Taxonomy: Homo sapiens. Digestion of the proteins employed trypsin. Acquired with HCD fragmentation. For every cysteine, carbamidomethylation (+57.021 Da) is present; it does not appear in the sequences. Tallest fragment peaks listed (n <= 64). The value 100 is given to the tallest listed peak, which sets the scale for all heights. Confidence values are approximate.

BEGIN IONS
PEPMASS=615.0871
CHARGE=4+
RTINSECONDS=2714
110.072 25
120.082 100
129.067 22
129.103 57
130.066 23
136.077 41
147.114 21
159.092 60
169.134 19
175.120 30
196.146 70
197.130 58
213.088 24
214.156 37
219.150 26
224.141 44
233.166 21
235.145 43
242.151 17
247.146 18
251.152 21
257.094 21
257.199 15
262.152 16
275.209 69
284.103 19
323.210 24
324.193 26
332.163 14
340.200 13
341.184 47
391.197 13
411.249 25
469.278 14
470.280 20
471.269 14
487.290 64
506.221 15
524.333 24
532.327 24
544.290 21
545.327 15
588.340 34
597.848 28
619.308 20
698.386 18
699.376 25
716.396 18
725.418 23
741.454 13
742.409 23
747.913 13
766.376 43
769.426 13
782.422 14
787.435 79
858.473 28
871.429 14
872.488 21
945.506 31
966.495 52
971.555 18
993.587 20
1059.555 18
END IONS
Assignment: QIVFLQRPVMWNSAAQTPDKK (0.99)
Modified residues: none
Formula: C111H177N31O30S
Theoretical neutral mass: 2456.2998 Da
From protein: Raftlin-2 (RFTN2, Q52LD8)
Organism: Homo sapiens
Fragment annotation: 120.082 [F immonium]; 129.103 [y1-H2O]; 147.114 [y1]; 159.092 [W immonium]; 169.134 [int(PV-CO)]; 197.130 [int(PV)]; 213.088 [int(PD)]; 214.156 [a2]; 219.150 [int(VF-CO)]; 224.141 [b2-H2O]; 235.145 [y4-H2O(2+)]; 242.151 [b2]; 247.146 [int(VF)]; 257.199 [y2-H2O]; 275.209 [y2]; 323.210 [b3-H2O]; 324.193 [b3-NH3]; 341.184 [int(PDK)]; 469.278 [y4-H2O]; 470.280 [b4-H2O]; 487.290 [y4]; 532.327 [b9-H2O(2+)]; 545.327 [int(FLQR)]; 588.340 [y5]; 597.848 [b10-H2O(2+)]; 698.386 [y6-H2O]; 699.376 [y6-NH3]; 716.396 [y6]; 747.913 [b12-H2O(2+)]; 769.426 [y7-H2O]; 787.435 [y7]; 858.473 [y8]; 945.506 [y9]; 1059.555 [y10]